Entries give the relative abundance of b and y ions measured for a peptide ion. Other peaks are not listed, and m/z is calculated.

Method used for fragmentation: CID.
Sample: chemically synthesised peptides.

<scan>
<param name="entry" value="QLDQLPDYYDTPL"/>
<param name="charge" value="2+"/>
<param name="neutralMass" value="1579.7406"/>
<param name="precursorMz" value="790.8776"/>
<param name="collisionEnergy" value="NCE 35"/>
<mz_values>229.155 330.202 357.177 445.229 485.235 598.320 608.293 695.372 771.356 810.399 886.383 973.463 983.436 1096.520 1136.526 1224.578 1251.553 1352.600</mz_values>
<intensity_values>9 2 6 10 12 52 25 13 13 4 1 43 85 9 18 5 13 100</intensity_values>
<assignment>"y2" "y3" "b3" "y4" "b4" "b5" "y5" "b6" "y6" "b7" "y7" "b8" "y8" "y9" "b9" "y10" "b10" "b11"</assignment>
</scan>

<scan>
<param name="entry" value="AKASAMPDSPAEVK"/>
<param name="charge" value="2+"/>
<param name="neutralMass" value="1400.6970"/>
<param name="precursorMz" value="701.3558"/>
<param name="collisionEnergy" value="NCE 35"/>
<mz_values>200.139 246.181 271.176 358.208 386.687 429.246 543.314 560.286 578.769 628.303 630.346 657.339 665.837 745.373 772.366 842.425 859.398 973.466 1027.488 1044.503 1131.535 1156.530 1202.572 1255.599</mz_values>
<intensity_values>1 5 2 3 3 6 7 40 1 2 20 4 6 3 15 100 4 30 2 11 17 16 27 7</intensity_values>
<assignment>"b2" "y2" "b3" "b4" "b8^2+" "b5" "y5" "b6" "b12^2+" "b13^2+" "y6" "b7" "y13^2+" "y7" "b8" "y8" "b9" "y9" "b11" "y10" "y11" "b12" "y12" "b13"</assignment>
</scan>

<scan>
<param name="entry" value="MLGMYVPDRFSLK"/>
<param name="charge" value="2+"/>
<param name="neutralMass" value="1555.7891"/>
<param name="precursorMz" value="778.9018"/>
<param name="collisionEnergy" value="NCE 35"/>
<mz_values>245.132 260.197 302.153 347.229 433.194 481.277 494.297 532.257 562.809 596.257 628.329 649.307 650.398 656.840 695.326 705.849 713.382 765.425 862.478 907.405 961.547 1063.506 1124.610 1210.575 1255.650 1297.607 1312.672 1410.691</mz_values>
<intensity_values>4 1 13 2 4 1 3 2 3 8 6 4 32 35 16 3 11 3 100 5 30 2 27 2 2 5 9 11</intensity_values>
<assignment>"b2" "y2" "b3" "y3" "b4" "y8^2+" "y4" "b9^2+" "y9^2+" "b5" "y10^2+" "b11^2+" "y5" "y11^2+" "b6" "b12^2+" "y12^2+" "y6" "y7" "b8" "y8" "b9" "y9" "b10" "y10" "b11" "y11" "b12"</assignment>
</scan>

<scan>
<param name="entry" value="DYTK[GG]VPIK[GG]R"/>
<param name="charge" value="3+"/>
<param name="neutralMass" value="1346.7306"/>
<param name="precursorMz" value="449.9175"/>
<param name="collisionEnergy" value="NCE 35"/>
<mz_values>175.119 279.098 314.200 361.179 363.735 380.145 409.706 417.257 466.248 484.804 530.341 535.327 622.283 627.394 721.352 726.462</mz_values>
<intensity_values>1 12 100 13 7 4 2 11 1 13 5 91 4 39 16 1</intensity_values>
<assignment>"y1" "b2" "y4^2+" "b5^2+" "y5^2+" "b3" "b6^2+" "y2" "b7^2+" "y6^2+" "y3" "y7^2+" "b4" "y4" "b5" "y5"</assignment>
</scan>

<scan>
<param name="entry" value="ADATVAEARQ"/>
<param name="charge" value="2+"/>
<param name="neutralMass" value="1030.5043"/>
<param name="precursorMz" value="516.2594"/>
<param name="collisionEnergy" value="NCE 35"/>
<mz_values>147.076 187.071 258.108 303.178 337.185 359.156 374.215 387.709 423.227 443.225 458.225 480.741 503.257 529.262 574.294 658.304 673.363 729.341 774.410 845.448 885.442</mz_values>
<intensity_values>2 5 8 13 1 14 19 5 15 14 90 15 42 7 100 11 30 8 15 5 56</intensity_values>
<assignment>"y1" "b2" "b3" "y2" "y6^2+" "b4" "y3" "y7^2+" "y8^2+" "b9^2+" "b5" "y9^2+" "y4" "b6" "y5" "b7" "y6" "b8" "y7" "y8" "b9"</assignment>
</scan>

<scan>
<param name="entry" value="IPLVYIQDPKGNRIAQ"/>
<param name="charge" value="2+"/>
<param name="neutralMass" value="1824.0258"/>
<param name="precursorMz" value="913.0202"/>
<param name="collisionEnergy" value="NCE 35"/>
<mz_values>324.228 423.297 487.299 586.360 601.342 620.344 658.363 699.444 701.875 747.925 751.410 786.458 804.467 807.952 827.503 839.986 856.478 883.511 942.529 998.538 1126.596 1167.677 1239.680 1402.744 1501.812 1614.896</mz_values>
<intensity_values>1 5 2 12 1 1 7 7 7 3 7 1 5 4 7 8 16 100 50 12 14 2 12 14 3 2</intensity_values>
<assignment>"b3" "b4" "y4" "b5" "y5" "y11^2+" "y6" "b6" "y12^2+" "b13^2+" "y13^2+" "y7" "b14^2+" "y14^2+" "b7" "b15^2+" "y15^2+" "y8" "b8" "y9" "y10" "b10" "y11" "y12" "y13" "y14"</assignment>
</scan>

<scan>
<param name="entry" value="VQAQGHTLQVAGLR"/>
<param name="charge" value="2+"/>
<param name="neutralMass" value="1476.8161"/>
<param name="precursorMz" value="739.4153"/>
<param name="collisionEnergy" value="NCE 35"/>
<mz_values>228.134 288.203 299.171 345.224 416.262 427.230 484.251 497.793 515.330 526.304 567.307 590.333 595.817 621.310 625.852 643.389 689.881 722.358 756.473 835.442 857.520 963.501 994.579 1051.601 1062.569 1133.606 1179.659 1190.628 1250.696 1303.712</mz_values>
<intensity_values>9 1 7 12 23 3 3 11 23 4 2 10 2 18 100 28 10 28 35 13 57 45 35 68 22 11 13 2 26 8</intensity_values>
<assignment>"b2" "y2" "b3" "y3" "y4" "b4" "b5" "y9^2+" "y5" "y10^2+" "b11^2+" "y11^2+" "b12^2+" "b6" "y12^2+" "y6" "y13^2+" "b7" "y7" "b8" "y8" "b9" "y9" "y10" "b10" "b11" "y11" "b12" "y12" "b13"</assignment>
</scan>

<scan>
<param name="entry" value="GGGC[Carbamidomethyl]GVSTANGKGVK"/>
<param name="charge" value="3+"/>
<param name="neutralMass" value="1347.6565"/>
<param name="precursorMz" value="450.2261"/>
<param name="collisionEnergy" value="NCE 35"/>
<mz_values>172.072 332.102 337.203 387.727 389.124 431.298 480.777 488.319 509.288 589.303 602.362 617.814</mz_values>
<intensity_values>2 7 1 4 2 66 9 4 100 28 2 56</intensity_values>
<assignment>"b3" "b4" "y7^2+" "y8^2+" "b5" "y4" "y10^2+" "y5" "y11^2+" "y12^2+" "y6" "y13^2+"</assignment>
</scan>